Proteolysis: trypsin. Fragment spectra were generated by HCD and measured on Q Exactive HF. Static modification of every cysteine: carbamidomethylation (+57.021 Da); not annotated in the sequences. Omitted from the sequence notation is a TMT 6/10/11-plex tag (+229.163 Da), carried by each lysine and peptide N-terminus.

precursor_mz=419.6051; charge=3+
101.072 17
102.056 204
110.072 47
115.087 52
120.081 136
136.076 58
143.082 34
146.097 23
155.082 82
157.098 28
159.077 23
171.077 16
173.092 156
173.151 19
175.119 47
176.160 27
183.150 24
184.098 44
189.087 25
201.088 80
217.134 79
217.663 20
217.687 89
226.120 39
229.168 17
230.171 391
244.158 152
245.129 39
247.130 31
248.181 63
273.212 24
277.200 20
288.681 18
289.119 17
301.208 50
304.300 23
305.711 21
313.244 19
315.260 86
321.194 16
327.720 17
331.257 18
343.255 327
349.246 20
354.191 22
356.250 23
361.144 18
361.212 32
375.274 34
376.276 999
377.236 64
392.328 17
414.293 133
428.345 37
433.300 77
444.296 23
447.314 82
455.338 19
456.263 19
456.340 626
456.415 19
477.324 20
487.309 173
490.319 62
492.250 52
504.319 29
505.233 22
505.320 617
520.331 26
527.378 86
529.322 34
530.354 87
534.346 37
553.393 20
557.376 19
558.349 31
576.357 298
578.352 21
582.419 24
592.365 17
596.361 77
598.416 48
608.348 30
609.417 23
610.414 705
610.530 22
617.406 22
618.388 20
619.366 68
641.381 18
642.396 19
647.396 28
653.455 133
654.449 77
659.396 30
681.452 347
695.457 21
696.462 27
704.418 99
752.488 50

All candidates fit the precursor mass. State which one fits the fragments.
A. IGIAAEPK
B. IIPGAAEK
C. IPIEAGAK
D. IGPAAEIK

(B)

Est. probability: 99%
Assigned peaks: 376.276 y1 | 505.320 y2 | 576.357 y3 | 288.681 y3++ | 647.396 y4 | 704.418 y5 | 343.255 b1 | 456.340 b2 | 553.393 b3 | 610.414 b4 | 681.452 b5 | 752.488 b6 | 487.309 y2-H2O | 244.158 y2-H2O++ | 558.349 y3-H2O | 315.260 a1 | 428.345 a2 | 582.419 a4 | 653.455 a5 | 115.087 int. AA-CO | 143.082 int. AA | 155.082 int. PG | 173.092 int. AE-CO | 201.088 int. AE | 226.120 int. PGA | 102.056 imm. E | 230.171 whole tag